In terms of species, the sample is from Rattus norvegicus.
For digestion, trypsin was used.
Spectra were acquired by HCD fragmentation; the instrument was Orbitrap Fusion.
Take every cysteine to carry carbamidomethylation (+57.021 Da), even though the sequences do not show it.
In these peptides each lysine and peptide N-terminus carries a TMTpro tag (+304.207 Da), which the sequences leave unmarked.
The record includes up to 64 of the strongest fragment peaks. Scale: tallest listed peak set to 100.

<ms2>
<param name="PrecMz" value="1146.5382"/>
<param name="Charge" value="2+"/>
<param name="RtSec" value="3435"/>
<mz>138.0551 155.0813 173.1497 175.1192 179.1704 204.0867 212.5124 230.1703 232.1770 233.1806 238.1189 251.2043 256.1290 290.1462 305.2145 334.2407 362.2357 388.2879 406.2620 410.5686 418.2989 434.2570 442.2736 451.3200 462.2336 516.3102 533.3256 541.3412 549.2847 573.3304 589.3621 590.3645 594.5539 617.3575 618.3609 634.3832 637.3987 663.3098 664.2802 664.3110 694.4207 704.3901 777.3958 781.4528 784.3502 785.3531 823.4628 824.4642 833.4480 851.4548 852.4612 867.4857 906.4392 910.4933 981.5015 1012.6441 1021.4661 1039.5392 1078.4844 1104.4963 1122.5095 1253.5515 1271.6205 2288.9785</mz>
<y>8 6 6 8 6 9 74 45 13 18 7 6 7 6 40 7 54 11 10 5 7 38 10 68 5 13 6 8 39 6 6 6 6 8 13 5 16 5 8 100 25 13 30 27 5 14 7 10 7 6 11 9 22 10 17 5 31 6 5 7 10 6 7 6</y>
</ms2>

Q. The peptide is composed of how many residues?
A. 14 amino acid residues.

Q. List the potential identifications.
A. EDDIEDTMEESGWK
ID confidence: 90%

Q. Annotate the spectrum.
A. 664.3110 = b3, 451.3200 = y1, 305.2145 = intact tag, 549.2847 = b2, 434.2570 = b1, 1021.4661 = b6, 777.3958 = b4, 781.4528 = y4, 694.4207 = y3, 906.4392 = b5, 637.3987 = y2, 406.2620 = a1, 910.4933 = y5, 1122.5095 = b7, 1104.4963 = b7-H2O, 1271.6205 = y8, 1039.5392 = y6, 1253.5515 = b8